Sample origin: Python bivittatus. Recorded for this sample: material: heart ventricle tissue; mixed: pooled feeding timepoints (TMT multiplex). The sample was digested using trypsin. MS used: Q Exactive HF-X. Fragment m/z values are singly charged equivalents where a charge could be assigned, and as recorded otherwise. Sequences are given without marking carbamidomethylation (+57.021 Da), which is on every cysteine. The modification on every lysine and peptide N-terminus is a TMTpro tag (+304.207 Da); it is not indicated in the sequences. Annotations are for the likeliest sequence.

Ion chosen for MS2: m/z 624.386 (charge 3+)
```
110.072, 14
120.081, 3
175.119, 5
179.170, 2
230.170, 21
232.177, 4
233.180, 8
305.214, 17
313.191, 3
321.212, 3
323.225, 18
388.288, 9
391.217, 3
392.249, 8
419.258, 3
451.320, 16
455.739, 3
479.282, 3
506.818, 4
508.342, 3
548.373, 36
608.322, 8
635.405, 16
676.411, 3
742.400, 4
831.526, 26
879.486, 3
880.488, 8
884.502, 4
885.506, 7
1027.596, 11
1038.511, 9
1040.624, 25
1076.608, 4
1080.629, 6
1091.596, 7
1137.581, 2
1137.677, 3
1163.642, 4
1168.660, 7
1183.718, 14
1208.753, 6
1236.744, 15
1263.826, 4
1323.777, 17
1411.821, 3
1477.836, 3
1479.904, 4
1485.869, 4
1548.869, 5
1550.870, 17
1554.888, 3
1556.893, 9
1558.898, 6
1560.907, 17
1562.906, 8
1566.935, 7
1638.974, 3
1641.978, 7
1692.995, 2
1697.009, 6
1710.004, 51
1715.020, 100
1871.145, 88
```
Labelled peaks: 305.214: whole tag; 392.249: b1+; 451.320: y1+; 479.282: b2+; 548.373: y2+; 608.322: b3+; 635.405: y3+; 831.526: y5+; 1040.624: b4+; 1137.677: b5+; 1208.753: a6+; 1236.744: b6+; 1263.826: y6+; 1323.777: b7+; 1479.904: y8+; 1871.145: p+
Peptide matches:
  SSEKPVSPK - near certain, 99%
Mods: only the fixed ones
Molecular formula: C65[13C]21H146N14[15N]6O24
Theoretical neutral mass: 1870.1345 Da
Measured neutral mass: 1870.136 Da